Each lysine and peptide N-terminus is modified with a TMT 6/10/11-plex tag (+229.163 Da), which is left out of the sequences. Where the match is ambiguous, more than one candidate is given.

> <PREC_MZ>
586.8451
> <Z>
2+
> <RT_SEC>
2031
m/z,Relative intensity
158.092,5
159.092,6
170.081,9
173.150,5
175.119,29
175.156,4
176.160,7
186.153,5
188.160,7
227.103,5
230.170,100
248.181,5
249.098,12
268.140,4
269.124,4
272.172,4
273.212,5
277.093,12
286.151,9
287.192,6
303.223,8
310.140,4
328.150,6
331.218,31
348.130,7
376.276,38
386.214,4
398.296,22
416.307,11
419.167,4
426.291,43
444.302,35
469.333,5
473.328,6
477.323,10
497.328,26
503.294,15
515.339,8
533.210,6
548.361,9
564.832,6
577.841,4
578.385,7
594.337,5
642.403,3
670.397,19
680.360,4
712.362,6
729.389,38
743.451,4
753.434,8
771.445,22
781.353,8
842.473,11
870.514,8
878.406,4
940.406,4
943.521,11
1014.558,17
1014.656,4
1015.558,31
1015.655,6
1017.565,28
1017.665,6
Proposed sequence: TIPETVQR (very strong, 99%)
Modifications: only the fixed ones | Theoretical neutral mass: 1171.6764 Da | Bonds covered: 6 of 7 | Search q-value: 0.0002 | Measured neutral mass: 1171.676 Da
Fragment ions: 175.119 = y1; 503.294 = y4; 729.389 = y6; 842.473 = y7; 331.218 = b1; 444.302 = b2; 670.397 = b4; 771.445 = b5; 870.514 = b6; 158.092 = y1-NH3; 286.151 = y2-NH3; 712.362 = y6-NH3; 426.291 = b2-H2O; 753.434 = b5-H2O; 303.223 = a1; 416.307 = a2; 642.403 = a4; 743.451 = a5; 577.841 = precursor-H2O++; 310.140 = int(PET-H2O); 328.150 = int(PET); 230.170 = cleaved tag

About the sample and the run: In terms of species, the sample is from Drosophila melanogaster. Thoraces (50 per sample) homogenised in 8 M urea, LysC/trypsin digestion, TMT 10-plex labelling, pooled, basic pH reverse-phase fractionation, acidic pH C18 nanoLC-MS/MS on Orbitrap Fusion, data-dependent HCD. Protein digestion was performed with trypsin. MS/MS on Orbitrap Fusion, fragmentation by HCD.